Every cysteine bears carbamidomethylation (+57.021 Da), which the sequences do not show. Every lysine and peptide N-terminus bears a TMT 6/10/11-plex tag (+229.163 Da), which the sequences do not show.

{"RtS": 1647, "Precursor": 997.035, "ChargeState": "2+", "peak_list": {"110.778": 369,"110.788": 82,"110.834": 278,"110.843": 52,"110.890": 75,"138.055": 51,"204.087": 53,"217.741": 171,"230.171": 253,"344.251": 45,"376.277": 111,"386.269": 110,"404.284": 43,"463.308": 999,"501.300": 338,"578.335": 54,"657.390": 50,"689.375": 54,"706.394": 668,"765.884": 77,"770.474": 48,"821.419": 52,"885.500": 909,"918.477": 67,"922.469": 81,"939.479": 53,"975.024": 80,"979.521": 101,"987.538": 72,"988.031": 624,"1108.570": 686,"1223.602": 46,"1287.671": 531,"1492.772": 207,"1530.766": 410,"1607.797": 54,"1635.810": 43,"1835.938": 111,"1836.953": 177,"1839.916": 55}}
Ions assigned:
376.277,y1 +K
463.308,y2 +S
578.335,y3 +D
706.394,y4 +Q
821.419,y5 +D
922.469,y6 +T
1108.570,y8 +SV
1223.602,y9 +D
1492.772,y12 +GVL
1607.797,y13 +D
386.269,b1 +R
501.300,b2 +D
657.390,b4 +GV
770.474,b5 +L
885.500,b6 +D
1287.671,b10
1530.766,b12 +QD
765.884,b12(2+)
988.031,precursor-H2O(2+)
230.171,intact tag
Match: RDGVLDSVTDQDSK 0.99
Formula: C77[13C]8H143N21[15N]2O31 | Measured neutral mass: 1992.055 Da

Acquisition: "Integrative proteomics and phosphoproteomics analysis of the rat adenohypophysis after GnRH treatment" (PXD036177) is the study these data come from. The sample analysed here came from Rattus norvegicus. Conditions of this sample: material: adenohypophysis; multiplexed conditions: negative control and GnRH (gonadorelin) treated. Proteolysis: trypsin. Spectra from Q Exactive HF, fragmentation method HCD.